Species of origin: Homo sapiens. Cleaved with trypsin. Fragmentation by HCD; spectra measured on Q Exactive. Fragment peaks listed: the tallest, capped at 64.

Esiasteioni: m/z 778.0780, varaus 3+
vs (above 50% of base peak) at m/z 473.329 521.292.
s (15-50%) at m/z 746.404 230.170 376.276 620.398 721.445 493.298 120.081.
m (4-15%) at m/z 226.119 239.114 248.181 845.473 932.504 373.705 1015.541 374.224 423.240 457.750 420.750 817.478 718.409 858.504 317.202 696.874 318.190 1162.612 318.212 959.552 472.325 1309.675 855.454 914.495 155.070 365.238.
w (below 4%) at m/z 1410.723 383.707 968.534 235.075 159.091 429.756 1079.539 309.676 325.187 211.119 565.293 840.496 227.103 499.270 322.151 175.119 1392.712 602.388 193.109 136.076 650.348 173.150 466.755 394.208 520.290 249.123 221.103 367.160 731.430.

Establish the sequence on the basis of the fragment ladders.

From precursor m/z 778.0780 and charge 3+, the neutral mass comes to 2331.212 Da.

y ladder from the C-terminus, baseline water + proton = 19.018:
y1 376.276: +357.258 = K(+229.16)
y2 473.329: +97.053 = P
y3 620.398: +147.069 = F
y4 721.445: +101.047 = T
y5 858.504: +137.059 = H
y6 959.552: +101.048 = T
Spacing between the final y ion and MH+: 1372.67 = an unresolved gap

The b ions, taken from the N-terminus, build up from a proton (1.007):
b1 317.202: +316.195 = S with the terminal +229.16
b2 374.224: +57.022 = G
b3 521.292: +147.068 = F
b5 746.404: +225.112 = perhaps P + Q (order unknown)
b6 845.473: +99.069 = V
b7 932.504: +87.031 = S
b8 1079.539: +147.035 = M(+15.99)

Joining the ladders at b 1079.539 and y 959.552: 294.14 = tentatively F + F

Sequence with mass gaps: (tmt)-SGF{225.112}VSM(ox){294.14}THTFPK(tmt).

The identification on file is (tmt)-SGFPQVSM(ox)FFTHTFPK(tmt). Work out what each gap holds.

PQ weighs 225.111, for the gap of 225.112.
FF weighs 294.137, for the gap of 294.14.
Calculated mass 2331.213 Da; observed 2331.212 Da.

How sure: 0.99
Fragment assignments: immonium F = 120.08, int(TH-CO) = 211.12, int(TH-H2O) = 221.10, int(PQ) = 226.12, cleaved tag = 230.17, int(SM(ox)) = 235.08, int(TH) = 239.11, int(FT) = 249.12, b1 = 317.20, int(PQV) = 325.19, b2 = 374.22, y1 = 376.28, y5-H2O^2+ = 420.75, y5^2+ = 429.76, y2 = 473.33, a3 = 493.30, b3 = 521.29, y3-H2O = 602.39, y3 = 620.40, a5 = 718.41, y4 = 721.45, b5 = 746.40, a6 = 817.48, y5-H2O = 840.50, b6 = 845.47, y5 = 858.50, b7-H2O = 914.50, b7 = 932.50, y6 = 959.55, b8-CH4SO = 1015.54, b8 = 1079.54, b9-CH4SO = 1162.61, b10-CH4SO = 1309.68, b11-CH4SO = 1410.72